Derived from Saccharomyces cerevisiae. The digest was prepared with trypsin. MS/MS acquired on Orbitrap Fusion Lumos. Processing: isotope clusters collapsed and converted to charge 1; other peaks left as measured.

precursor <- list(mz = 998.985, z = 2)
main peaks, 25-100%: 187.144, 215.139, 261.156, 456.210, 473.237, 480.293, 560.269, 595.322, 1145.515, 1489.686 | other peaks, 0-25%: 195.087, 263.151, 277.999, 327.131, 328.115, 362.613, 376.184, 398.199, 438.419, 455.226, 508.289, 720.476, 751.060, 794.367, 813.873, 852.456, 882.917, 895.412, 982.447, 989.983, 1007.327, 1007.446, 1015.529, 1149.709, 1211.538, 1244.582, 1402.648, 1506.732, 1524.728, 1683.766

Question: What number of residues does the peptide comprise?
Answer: Its length is 19 residues.

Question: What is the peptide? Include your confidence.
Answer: TLVGHSGTVYSTSFSPDNK
Confidence: high, 99%

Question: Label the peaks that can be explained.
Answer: 187.144: a2; 195.087: internal-GH; 215.139: b2; 261.156: y2; 327.131: internal-PDN; 376.184: y3; 455.226: y4-H2O; 456.210: y4-NH3; 473.237: y4; 480.293: a5; 508.289: b5; 560.269: y5; 595.322: b6; 794.367: y7; 813.873: y15^2; 852.456: b9; 882.917: y17-H2O^2; 895.412: y8; 982.447: y9; 989.983: prec-H2O^2; 1015.529: b10; 1145.515: y10; 1244.582: y11; 1402.648: y13; 1489.686: y14; 1506.732: b15-H2O; 1524.728: b15; 1683.766: y16

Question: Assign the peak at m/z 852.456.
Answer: Assignment for m/z 852.456: b9, i.e. the first 9 residues (TLVGHSGTV), charge 1+.

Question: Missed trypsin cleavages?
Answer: No missed sites.